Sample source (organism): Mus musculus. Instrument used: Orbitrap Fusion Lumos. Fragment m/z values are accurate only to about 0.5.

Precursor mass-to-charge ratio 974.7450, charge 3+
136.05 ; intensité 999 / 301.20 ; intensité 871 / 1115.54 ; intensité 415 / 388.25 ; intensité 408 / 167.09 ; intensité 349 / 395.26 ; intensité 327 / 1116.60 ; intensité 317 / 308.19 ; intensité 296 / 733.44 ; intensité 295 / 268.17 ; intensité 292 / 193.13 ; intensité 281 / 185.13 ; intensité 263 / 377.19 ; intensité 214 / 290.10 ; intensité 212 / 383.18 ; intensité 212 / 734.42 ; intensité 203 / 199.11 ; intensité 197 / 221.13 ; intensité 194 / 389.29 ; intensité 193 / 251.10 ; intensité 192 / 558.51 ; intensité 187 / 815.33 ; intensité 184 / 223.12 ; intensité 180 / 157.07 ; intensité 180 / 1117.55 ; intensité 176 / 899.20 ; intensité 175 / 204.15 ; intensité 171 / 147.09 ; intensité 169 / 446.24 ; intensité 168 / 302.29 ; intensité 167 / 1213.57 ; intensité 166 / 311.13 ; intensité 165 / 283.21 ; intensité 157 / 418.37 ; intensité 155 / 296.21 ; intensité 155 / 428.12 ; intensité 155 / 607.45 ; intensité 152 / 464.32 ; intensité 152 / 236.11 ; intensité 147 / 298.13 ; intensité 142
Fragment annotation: no assignments
First choice: no confident match